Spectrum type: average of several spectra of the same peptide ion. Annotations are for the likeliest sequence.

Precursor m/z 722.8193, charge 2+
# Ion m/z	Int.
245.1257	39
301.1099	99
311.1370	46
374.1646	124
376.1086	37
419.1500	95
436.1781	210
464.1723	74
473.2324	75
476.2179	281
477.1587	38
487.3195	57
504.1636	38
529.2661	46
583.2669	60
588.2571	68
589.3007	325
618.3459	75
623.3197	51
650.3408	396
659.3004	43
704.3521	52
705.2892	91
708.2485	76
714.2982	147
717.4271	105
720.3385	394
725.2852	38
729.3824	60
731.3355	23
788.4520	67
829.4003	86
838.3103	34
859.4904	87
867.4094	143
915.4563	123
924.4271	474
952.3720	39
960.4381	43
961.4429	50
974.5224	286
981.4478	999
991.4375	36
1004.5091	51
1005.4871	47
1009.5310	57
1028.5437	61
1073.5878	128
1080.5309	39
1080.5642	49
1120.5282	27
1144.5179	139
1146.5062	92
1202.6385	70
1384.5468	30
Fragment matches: 245.13 internal-MI; 301.11 b3; 436.18 a4; 464.17 b4; 476.22 y3; 504.16 b5-NH3; 589.30 y4; 708.25 b7-NH3; 714.30 precursor-NH3^2; 720.34 y5; 725.29 b7; 838.31 b8-H2O; 867.41 y6; 924.43 y7; 952.37 b9-NH3; 981.45 y8; 1144.52 y9
Candidate: ADNYGGFMIWDR - very strong
Calculated monoisotopic mass: 1443.6241 Da
Cleavages seen: 7 of 11
Order taken from the database: A1-N3, W10-R12

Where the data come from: Taxon: Zea mays. Fragmented using CID.